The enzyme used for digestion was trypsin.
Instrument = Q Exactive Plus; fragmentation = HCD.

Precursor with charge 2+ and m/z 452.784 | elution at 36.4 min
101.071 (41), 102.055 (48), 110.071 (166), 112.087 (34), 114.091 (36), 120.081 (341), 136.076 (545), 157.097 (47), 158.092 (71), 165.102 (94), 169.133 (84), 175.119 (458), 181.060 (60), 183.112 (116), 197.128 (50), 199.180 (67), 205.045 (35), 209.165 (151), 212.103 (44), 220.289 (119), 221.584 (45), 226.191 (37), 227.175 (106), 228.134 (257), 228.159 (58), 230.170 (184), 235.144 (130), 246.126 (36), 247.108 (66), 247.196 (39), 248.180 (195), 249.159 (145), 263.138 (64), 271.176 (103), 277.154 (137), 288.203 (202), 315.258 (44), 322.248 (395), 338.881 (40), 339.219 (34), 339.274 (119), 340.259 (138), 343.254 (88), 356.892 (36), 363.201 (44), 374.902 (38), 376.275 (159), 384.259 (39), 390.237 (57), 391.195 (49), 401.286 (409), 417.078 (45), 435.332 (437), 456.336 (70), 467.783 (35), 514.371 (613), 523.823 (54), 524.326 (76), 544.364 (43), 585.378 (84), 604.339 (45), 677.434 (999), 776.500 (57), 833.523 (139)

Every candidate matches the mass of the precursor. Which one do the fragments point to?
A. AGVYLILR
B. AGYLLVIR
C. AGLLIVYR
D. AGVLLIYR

Best fit: A

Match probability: 0.90
Other contenders: AGVYLLIR - 0.10
Peak labels under the best match: y5 (677.434), y4 (514.371), Y immonium (136.076), y1 (175.119), y3 (401.286), b3 (228.134), y2 (288.203), internal-YL-CO (249.159), y7 (833.523), internal-LIL (340.259), internal-YL (277.154), internal-VY-CO (235.144), internal-LI (227.175), y2-NH3 (271.176), y1-NH3 (158.092), internal-LI-CO (199.180), internal-VY (263.138), y6 (776.500), internal-YLI (390.237), b4 (391.195), internal-GV (157.097), a4 (363.201), a2 (101.071), y3-NH3 (384.259), y5++ (339.219), R-NH3 immonium (112.087)